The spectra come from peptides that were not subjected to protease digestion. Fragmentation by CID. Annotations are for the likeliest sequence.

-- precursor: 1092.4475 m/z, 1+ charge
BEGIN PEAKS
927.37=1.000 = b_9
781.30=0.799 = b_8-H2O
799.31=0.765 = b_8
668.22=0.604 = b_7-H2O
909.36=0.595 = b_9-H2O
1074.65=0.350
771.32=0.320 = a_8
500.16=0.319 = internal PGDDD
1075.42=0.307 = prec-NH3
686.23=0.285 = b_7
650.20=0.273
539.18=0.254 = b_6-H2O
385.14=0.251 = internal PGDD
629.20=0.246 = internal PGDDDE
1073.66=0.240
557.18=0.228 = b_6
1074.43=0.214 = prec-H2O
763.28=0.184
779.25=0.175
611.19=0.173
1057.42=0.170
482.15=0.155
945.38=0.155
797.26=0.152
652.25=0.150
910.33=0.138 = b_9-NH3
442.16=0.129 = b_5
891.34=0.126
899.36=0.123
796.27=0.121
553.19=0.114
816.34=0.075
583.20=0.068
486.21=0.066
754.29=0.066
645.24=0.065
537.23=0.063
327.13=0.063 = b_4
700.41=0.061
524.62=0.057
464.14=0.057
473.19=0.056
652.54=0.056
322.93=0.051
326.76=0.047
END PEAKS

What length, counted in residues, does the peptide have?
10 residues long.

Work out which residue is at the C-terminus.
F, that is, phenylalanine.

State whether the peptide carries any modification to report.
Modifications to report: none.

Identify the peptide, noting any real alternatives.
- GPGDDDEIQF: 99%